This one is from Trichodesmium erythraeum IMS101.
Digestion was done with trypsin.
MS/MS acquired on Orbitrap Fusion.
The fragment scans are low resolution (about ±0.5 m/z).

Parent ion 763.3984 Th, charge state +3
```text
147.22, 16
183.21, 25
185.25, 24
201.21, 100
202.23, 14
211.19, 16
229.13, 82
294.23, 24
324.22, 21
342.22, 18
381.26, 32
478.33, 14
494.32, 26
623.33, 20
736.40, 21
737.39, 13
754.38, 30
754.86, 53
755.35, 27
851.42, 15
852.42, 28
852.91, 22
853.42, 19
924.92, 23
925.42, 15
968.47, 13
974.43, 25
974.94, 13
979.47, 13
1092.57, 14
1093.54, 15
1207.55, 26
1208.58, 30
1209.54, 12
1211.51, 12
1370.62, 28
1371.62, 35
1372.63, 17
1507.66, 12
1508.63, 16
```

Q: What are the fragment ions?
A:
| m/z | ion |
|---|---|
| 147.22 | y1 |
| 294.23 | y2 |
| 381.26 | y3 |
| 494.32 | y4 |
| 623.33 | y5 |
| 736.40 | y6 |
| 851.42 | y7 |
| 979.47 | y8 |
| 1092.57 | y9 |
| 1207.55 | y10 |
| 1370.62 | y11 |
| 1507.66 | y12 |
| 754.86 | y12++ |
| 852.42 | y14++ |
| 924.92 | y16++ |
| 974.43 | y17++ |
| 229.13 | b2 |
| 342.22 | b3 |
| 211.19 | b2-H2O |
| 324.22 | b3-H2O |
| 201.21 | a2 |
| 737.39 | y6 isotope |

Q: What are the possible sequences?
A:
1) EVIVGSPVHYDIQDLELSFK 99%

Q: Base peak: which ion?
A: The ion a2 gives the peak at m/z 201.21; it corresponds to the first 2 residues (EV), charge 1+, minus CO.

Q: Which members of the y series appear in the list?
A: y1, y2, y3, y4, y5, y6, y7, y8, y9, y10, y11, y12, y14, y16 and y17.

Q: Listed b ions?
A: b2 and b3.

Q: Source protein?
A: Glycine amidinotransferase (Tery_3130, Q10ZR4), residues 13 to 32.